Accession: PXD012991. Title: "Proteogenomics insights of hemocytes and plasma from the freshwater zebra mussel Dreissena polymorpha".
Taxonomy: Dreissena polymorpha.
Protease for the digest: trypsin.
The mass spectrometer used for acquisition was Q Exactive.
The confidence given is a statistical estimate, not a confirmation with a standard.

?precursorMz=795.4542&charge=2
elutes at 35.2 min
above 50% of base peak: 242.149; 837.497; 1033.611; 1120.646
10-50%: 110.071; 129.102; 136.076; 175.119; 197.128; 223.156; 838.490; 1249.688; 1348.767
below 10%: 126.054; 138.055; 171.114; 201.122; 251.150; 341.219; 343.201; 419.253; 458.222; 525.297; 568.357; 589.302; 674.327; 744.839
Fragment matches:
y1: 175.119
y5: 568.357
y8: 837.497
y8++: 419.253
y10: 1033.611
y11: 1120.646
y12: 1249.688
y13: 1348.767
b3: 242.149
b4: 341.219
int(AV): 171.114
int(PV): 197.128
Candidate sequences:
  AAVVESPVPATPKPAR, good
Formula: C71H120N20O21
Intensity explained: 71%
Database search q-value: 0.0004